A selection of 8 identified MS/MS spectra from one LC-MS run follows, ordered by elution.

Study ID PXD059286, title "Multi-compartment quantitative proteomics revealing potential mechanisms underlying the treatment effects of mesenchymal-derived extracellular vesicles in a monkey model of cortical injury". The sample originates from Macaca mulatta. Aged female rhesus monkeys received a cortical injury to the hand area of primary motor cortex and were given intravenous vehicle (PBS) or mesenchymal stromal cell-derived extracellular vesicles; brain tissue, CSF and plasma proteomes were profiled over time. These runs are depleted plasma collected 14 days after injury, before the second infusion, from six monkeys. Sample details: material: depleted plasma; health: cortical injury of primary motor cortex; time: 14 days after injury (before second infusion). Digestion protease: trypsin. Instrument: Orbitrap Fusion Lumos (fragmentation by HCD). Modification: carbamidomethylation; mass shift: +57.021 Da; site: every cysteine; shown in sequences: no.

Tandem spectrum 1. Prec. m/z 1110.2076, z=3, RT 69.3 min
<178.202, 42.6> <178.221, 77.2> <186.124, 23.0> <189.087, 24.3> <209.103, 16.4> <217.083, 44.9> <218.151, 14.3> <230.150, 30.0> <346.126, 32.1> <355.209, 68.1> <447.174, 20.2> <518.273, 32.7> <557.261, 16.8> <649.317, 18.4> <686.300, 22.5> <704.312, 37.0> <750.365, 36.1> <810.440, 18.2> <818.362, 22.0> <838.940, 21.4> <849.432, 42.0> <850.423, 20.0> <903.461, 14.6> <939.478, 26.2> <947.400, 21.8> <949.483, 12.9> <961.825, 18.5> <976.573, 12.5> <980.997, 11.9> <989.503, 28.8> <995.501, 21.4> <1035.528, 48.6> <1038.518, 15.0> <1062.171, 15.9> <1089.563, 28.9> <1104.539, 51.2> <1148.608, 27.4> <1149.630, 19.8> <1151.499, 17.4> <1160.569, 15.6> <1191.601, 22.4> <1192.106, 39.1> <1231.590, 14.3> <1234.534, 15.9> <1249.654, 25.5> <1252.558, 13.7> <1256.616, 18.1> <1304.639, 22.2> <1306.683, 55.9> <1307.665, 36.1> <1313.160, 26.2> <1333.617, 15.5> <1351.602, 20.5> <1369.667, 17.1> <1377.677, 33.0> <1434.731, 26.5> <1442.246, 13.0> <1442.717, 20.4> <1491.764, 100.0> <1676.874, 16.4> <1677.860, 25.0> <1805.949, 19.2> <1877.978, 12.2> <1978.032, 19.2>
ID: SEETKENEGFTVTAEGKGQGTLSVVTMYHAK
Confidence: very high
Modifications: none | Bonds covered: 24 of 30 | Measured neutral mass: 3327.601 Da | Order taken from the database: S1-E2, G9-F10, T11-V12, T13-A14, S23-V24, A30-K31
Fragment annotation: 186.124 -> internal-GK | 189.087 -> a2 | 209.103 -> internal-HA | 217.083 -> b2 | 218.151 -> y2 | 230.150 -> internal-TK | 346.126 -> b3 | 355.209 -> y3 | 447.174 -> b4 | 518.273 -> y4 | 557.261 -> b5-H2O | 649.317 -> y5 | 686.300 -> b6-H2O | 704.312 -> b6 | 750.365 -> y6 | 810.440 -> y15++ | 818.362 -> b7 | 838.940 -> y16++ | 849.432 -> y7 | 903.461 -> y17++ | 947.400 -> b8 | 980.997 -> y19-NH3++ | 989.503 -> y19++ | 1035.528 -> y9 | 1089.563 -> y21++ | 1104.539 -> precursor-NH3+++ | 1148.608 -> y10 | 1151.499 -> b10 | 1191.601 -> y23++ | 1192.106 -> y23++ isotope | 1231.590 -> b24-H2O++ | 1234.534 -> b11-H2O | 1249.654 -> y11 | 1304.639 -> y25-NH3++ | 1306.683 -> y12 | 1313.160 -> y25++ | 1333.617 -> b12-H2O | 1351.602 -> b12 | 1377.677 -> y26++ | 1434.731 -> y13 | 1491.764 -> y14 | 1676.874 -> y16 | 1805.949 -> y17 | 1978.032 -> y19

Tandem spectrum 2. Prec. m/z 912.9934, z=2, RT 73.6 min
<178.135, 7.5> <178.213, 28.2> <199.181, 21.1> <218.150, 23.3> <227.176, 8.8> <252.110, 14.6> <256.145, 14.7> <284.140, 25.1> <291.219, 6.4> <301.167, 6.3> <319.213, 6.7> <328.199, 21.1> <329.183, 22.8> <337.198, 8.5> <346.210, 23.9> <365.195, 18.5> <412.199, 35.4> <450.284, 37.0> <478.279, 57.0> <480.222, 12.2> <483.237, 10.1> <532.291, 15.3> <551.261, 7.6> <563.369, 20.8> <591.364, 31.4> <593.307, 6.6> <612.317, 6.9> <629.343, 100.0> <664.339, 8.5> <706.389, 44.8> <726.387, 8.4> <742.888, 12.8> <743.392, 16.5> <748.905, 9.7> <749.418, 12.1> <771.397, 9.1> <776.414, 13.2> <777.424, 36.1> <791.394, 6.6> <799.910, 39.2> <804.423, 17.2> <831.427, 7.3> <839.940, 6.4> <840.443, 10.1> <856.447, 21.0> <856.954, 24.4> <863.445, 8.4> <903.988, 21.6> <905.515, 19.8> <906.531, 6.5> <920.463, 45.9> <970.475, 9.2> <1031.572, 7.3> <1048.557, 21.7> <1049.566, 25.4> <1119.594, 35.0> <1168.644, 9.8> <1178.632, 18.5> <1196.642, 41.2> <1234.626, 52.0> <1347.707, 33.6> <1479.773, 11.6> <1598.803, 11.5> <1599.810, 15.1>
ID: ILGGHLDAKGSFPWQAK
Confidence: very high
Modifications: none | Bonds covered: 16 of 16 | Measured neutral mass: 1823.972 Da | Order taken from the database: none
Fragment annotation: 199.181 -> a2 | 218.150 -> y2 | 227.176 -> b2 | 252.110 -> internal-GGH | 256.145 -> internal-PW-CO | 284.140 -> internal-PW | 328.199 -> y3-H2O | 329.183 -> y3-NH3 | 346.210 -> y3 | 365.195 -> internal-LGGH | 412.199 -> internal-PWQ | 450.284 -> a5 | 478.279 -> b5 | 483.237 -> internal-PWQA | 532.291 -> y4 | 563.369 -> a6 | 591.364 -> b6 | 612.317 -> y5-NH3 | 629.343 -> y5 | 706.389 -> b7 | 742.888 -> y13++ | 743.392 -> y13++ isotope | 771.397 -> y14++ | 776.414 -> y6 | 777.424 -> b8 | 791.394 -> y15-NH3++ | 799.910 -> y15++ | 804.423 -> b15++ | 831.427 -> b16-NH3++ | 839.940 -> b16++ | 840.443 -> b16++ isotope | 856.447 -> y16++ | 856.954 -> y16++ isotope | 863.445 -> y7 | 903.988 -> precursor-H2O++ | 905.515 -> b9 | 920.463 -> y8 | 1031.572 -> b11-H2O | 1048.557 -> y9 | 1049.566 -> b11 | 1119.594 -> y10 | 1168.644 -> a12 | 1178.632 -> b12-H2O | 1196.642 -> b12 | 1234.626 -> y11 | 1347.707 -> y12 | 1479.773 -> b14 | 1598.803 -> y15 | 1599.810 -> y15 isotope

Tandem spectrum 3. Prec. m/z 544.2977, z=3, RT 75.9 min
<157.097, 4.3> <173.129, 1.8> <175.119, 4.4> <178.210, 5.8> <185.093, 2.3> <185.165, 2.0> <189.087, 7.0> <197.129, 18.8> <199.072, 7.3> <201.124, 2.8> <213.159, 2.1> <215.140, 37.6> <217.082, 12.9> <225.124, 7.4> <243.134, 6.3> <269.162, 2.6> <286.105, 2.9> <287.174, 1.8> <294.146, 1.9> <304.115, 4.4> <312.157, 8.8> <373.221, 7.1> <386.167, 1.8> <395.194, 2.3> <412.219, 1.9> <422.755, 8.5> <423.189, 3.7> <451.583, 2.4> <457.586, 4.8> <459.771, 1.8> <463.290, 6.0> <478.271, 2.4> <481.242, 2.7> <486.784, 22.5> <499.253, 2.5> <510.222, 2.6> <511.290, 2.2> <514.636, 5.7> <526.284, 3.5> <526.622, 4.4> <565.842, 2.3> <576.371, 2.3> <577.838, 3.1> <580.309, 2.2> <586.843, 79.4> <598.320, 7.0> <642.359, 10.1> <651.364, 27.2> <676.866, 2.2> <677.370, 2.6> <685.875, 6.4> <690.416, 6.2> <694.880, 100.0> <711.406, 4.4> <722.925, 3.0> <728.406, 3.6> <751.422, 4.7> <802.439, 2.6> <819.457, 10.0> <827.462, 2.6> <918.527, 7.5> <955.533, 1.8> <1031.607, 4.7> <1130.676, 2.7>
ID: ELSESLQVAERLTR
Confidence: very high
Modifications: none | Bonds covered: 8 of 13 | Organism: Macaca mulatta | Measured neutral mass: 1629.871 Da | Order taken from the database: S5-L6, A9-T13
Fragment annotation: 173.129 -> internal-LS-CO | 175.119 -> y1 | 189.087 -> internal-SE-CO | 199.072 -> internal-SE-H2O | 201.124 -> internal-LS | 215.140 -> a2 | 217.082 -> internal-SE | 225.124 -> b2-H2O | 243.134 -> b2 | 286.105 -> internal-SES-H2O | 304.115 -> internal-SES | 312.157 -> b3-H2O | 373.221 -> y6++ | 422.755 -> y7++ | 478.271 -> y8-NH3++ | 486.784 -> y8++ | 577.838 -> y10-H2O++ | 586.843 -> y10++ | 642.359 -> y11-H2O++ | 651.364 -> y11++ | 685.875 -> y12-H2O++ | 694.880 -> y12++ | 728.406 -> y6-NH3 | 751.422 -> y13++ | 955.533 -> y8-NH3
Looks chimeric with: SPNSIVIVENLTSKK (3+, m/z 543.65): 185.093 -> b2 | 386.167 -> b4 | 463.290 -> y4 | 499.253 -> b5 | 576.371 -> y5 | 598.320 -> b6 | 690.416 -> y6 | 711.406 -> b7 | 819.457 -> y7 | 918.527 -> y8 | 1031.607 -> y9 | 1130.676 -> y10

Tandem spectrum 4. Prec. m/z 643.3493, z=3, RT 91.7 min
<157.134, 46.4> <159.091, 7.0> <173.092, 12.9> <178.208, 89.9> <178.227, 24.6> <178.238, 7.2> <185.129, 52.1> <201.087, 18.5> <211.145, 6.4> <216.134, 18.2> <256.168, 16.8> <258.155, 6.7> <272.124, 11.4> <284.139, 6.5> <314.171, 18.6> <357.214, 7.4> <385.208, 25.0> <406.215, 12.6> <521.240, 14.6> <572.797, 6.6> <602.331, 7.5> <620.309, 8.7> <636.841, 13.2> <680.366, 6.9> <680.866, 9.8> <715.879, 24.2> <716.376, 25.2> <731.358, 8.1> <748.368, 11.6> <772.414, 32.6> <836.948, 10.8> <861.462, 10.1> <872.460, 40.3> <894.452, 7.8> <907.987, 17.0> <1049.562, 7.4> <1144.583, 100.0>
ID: LAAELASKPWIQVDMQK
Confidence: very high
Modifications: none | Bonds covered: 13 of 16 | Measured neutral mass: 1927.026 Da | Order taken from the database: P9-W10, M15-K17
Fragment annotation: 157.134 -> a2 | 159.091 -> imm(W) | 173.092 -> internal-AE-CO | 185.129 -> b2 | 201.087 -> internal-AE | 216.134 -> internal-SK | 256.168 -> b3 | 272.124 -> internal-AAE | 284.139 -> internal-PW | 314.171 -> internal-AEL | 357.214 -> a4 | 385.208 -> b4 | 406.215 -> y3 | 521.240 -> y4 | 572.797 -> y9++ | 620.309 -> y5 | 636.841 -> y10++ | 680.366 -> y11++ | 680.866 -> y11++ isotope | 715.879 -> y12++ | 716.376 -> y12++ isotope | 748.368 -> y6 | 772.414 -> y13++ | 836.948 -> y14++ | 861.462 -> y7 | 872.460 -> y15++ | 907.987 -> y16++ | 1144.583 -> y9

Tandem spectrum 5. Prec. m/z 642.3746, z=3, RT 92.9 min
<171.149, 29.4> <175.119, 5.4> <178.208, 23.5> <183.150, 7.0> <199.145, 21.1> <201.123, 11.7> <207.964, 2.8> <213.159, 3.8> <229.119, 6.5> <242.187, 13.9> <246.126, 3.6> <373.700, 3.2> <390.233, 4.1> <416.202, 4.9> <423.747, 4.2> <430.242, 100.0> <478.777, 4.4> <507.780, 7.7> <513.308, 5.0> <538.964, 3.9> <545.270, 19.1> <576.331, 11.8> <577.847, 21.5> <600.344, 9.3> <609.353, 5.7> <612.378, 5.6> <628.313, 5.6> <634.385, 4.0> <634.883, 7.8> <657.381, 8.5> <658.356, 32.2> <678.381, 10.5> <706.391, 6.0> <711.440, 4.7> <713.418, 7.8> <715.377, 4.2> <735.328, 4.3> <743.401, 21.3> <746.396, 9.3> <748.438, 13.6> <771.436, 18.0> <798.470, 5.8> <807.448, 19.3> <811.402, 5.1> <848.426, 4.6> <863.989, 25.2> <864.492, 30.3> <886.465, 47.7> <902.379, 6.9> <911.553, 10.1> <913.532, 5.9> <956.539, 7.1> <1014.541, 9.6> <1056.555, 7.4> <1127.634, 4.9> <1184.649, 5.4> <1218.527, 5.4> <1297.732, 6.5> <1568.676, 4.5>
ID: VVLKGDVSLKDIIDPASR
Confidence: very high
Modifications: none | Bonds covered: 14 of 17 | Measured neutral mass: 1924.102 Da | Order taken from the database: G5-D6, P15-S17
Fragment annotation: 171.149 -> a2 | 175.119 -> y1 | 199.145 -> b2 | 201.123 -> internal-SL | 213.159 -> internal-VL | 229.119 -> internal-DI | 242.187 -> internal-LK | 430.242 -> y4 | 507.780 -> y9++ | 545.270 -> y5 | 576.331 -> y16+++ | 577.847 -> b11++ | 609.353 -> y17+++ | 612.378 -> b6 | 634.385 -> b12++ | 657.381 -> y12++ | 658.356 -> y6 | 711.440 -> b7 | 743.401 -> y14++ | 748.438 -> b14++ | 771.436 -> y7 | 798.470 -> b8 | 807.448 -> y15++ | 863.989 -> y16++ | 864.492 -> y16++ isotope | 886.465 -> y8 | 911.553 -> b9 | 913.532 -> y17++ | 1014.541 -> y9 | 1127.634 -> y10

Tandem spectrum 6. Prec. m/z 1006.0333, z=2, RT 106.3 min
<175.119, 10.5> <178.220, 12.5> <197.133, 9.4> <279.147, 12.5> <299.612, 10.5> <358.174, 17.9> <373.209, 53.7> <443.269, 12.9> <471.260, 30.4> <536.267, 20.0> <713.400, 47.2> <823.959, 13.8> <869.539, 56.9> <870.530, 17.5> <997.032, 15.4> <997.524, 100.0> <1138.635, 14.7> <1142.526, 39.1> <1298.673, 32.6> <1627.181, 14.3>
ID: QLVRTDCPGDALFHLLR
Confidence: high
Modifications: only the fixed ones | Bonds covered: 4 of 16 | Measured neutral mass: 2010.052 Da | Order taken from the database: Q1-D6, P8-D10, A11-L16
Fragment annotation: 175.119 -> y1 | 713.400 -> b6 | 869.539 -> y7 | 997.032 -> precursor-H2O++ | 997.524 -> precursor-NH3++ | 1138.635 -> y10 | 1142.526 -> b10 | 1298.673 -> y11

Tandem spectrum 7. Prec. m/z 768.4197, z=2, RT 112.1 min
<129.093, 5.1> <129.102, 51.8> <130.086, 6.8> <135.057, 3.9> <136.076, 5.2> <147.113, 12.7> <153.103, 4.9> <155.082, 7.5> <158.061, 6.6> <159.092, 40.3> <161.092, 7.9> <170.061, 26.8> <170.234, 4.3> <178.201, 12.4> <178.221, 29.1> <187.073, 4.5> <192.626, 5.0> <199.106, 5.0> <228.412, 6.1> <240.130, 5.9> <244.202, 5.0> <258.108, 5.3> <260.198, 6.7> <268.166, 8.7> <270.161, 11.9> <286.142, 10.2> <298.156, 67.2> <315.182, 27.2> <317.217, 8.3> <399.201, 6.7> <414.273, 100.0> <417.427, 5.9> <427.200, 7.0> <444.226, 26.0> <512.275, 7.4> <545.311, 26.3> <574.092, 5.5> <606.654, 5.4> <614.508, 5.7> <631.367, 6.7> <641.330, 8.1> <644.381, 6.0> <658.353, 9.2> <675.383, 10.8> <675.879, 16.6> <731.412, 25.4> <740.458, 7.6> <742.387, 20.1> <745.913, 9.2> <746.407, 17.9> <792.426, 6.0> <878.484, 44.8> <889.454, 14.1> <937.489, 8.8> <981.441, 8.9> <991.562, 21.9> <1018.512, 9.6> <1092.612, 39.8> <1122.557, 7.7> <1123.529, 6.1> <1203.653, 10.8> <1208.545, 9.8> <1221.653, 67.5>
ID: WKETLFSVMPGLK
Confidence: very high
Modifications: none | Bonds covered: 12 of 12 | Measured neutral mass: 1534.825 Da | Order taken from the database: none
Fragment annotation: 129.102 -> y1-H2O | 130.086 -> y1-NH3 | 147.113 -> y1 | 155.082 -> internal-PG | 159.092 -> imm(W) | 260.198 -> y2 | 268.166 -> internal-PGL | 298.156 -> b2-NH3 | 315.182 -> b2 | 317.217 -> y3 | 414.273 -> y4 | 427.200 -> b3-NH3 | 444.226 -> b3 | 545.311 -> y5 | 641.330 -> b5-NH3 | 644.381 -> y6 | 658.353 -> b5 | 675.383 -> y12++ | 675.879 -> y12++ isotope | 731.412 -> y7 | 878.484 -> y8 | 991.562 -> y9 | 1092.612 -> y10 | 1122.557 -> b9 | 1203.653 -> y11-H2O | 1221.653 -> y11

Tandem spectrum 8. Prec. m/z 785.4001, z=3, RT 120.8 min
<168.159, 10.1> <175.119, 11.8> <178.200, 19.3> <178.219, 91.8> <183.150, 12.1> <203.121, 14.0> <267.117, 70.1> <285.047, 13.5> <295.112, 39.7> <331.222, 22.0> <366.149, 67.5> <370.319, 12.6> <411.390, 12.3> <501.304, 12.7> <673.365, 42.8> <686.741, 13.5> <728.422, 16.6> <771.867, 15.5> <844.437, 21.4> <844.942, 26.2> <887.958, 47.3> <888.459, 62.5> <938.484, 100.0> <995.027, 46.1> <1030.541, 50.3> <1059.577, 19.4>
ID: MYALTSDVQPPLLSTFSGDRR
Confidence: high
Modifications: none | Bonds covered: 8 of 20 | Organism: Macaca mulatta | Measured neutral mass: 2353.178 Da | Order taken from the database: M1-Y2, D7-Q9, P10-D19
Fragment annotation: 175.119 -> y1 | 267.117 -> a2 | 295.112 -> b2 | 331.222 -> y2 | 366.149 -> b3 | 673.365 -> y12++ | 844.437 -> y15++ | 844.942 -> y15++ isotope | 887.958 -> y16++ | 888.459 -> y16++ isotope | 938.484 -> y17++ | 995.027 -> y18++ | 1030.541 -> y19++